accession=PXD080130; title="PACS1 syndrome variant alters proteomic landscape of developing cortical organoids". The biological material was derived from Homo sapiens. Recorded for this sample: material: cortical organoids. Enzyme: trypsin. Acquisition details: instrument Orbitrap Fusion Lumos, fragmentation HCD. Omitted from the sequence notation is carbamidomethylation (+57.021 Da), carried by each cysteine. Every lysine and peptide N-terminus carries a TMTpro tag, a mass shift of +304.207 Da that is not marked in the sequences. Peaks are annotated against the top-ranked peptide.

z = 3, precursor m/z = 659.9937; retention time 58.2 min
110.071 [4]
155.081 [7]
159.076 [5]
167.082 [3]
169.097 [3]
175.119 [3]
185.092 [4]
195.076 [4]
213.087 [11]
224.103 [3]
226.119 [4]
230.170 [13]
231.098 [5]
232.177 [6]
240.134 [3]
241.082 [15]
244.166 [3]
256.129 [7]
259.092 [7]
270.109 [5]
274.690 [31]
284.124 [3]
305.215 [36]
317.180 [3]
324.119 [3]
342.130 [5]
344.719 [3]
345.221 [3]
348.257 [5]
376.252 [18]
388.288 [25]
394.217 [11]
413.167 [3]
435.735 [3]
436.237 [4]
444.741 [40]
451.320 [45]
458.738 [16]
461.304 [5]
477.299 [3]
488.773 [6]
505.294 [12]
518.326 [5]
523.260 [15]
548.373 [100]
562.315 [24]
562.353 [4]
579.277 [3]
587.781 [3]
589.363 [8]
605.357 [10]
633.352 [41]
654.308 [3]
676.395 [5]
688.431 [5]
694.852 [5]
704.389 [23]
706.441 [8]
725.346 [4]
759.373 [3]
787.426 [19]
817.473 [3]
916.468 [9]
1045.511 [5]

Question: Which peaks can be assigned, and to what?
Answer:
451.320,y1
548.373,y2
274.690,y2(2+)
706.441,y4
376.252,b1
505.294,b2
562.315,b3
633.352,b4
704.389,b5
688.431,y4-18
344.719,y4-18(2+)
817.473,y5-18
787.426,b6-98
916.468,b7-98
1045.511,b8-98
348.257,a1
477.299,a2
605.357,a4
676.395,a5
159.076,internal GT
231.098,internal EE-28
241.082,internal EE-18
256.129,internal GTP
259.092,internal EE
305.215,cleaved tag

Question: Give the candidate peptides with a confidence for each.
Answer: {"AEGAAT[Phospho]EEEGTPK": "99%"}